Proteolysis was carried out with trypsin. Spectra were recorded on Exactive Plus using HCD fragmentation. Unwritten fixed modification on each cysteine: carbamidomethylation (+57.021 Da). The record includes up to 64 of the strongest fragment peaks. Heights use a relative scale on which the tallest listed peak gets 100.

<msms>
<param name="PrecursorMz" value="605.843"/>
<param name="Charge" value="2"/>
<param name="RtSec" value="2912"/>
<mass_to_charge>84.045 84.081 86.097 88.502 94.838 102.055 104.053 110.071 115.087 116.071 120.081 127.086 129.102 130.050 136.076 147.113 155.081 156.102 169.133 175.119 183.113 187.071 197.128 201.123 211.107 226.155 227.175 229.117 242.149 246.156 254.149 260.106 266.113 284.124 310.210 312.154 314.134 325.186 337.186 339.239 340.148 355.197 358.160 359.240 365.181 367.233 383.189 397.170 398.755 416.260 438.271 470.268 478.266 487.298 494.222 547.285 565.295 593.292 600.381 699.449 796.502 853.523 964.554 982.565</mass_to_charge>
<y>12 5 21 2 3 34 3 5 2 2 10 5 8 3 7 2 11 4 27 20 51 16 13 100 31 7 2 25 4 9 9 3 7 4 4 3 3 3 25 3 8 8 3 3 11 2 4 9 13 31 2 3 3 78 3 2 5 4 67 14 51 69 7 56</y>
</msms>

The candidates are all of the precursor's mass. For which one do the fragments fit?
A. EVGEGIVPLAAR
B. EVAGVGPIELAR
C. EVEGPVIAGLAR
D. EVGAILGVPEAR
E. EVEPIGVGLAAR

C = EVEGPVIAGLAR. Matched b and y fragment ions: 6 for A, 5 for B, 13 for C, 5 for D and 7 for E.

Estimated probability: 0.99
Assignments:
y1 175.12
y2 246.16
y3 359.24
y4 416.26
y5 487.30
y6 600.38
y7 699.45
y8 796.50
y8++ 398.76
y9 853.52
y10 982.57
b2 229.12
b3 358.16
y5-NH3 470.27
y10-H2O 964.55
b2-H2O 211.11
b3-H2O 340.15
b4-H2O 397.17
b5-H2O 494.22
b6-H2O 593.29
a1 102.06
a2 201.12
internal GP-CO 127.09
internal GP 155.08
internal PV-CO 169.13
internal EG 187.07
internal PV 197.13
internal IAG 242.15
internal GPV 254.15
internal EGP-H2O 266.11
internal EGP 284.12
internal PVI 310.21
internal GPVI 367.23
internal VEGP 383.19
internal PVIAG 438.27
imm. E-H2O 84.05
imm. L/I 86.10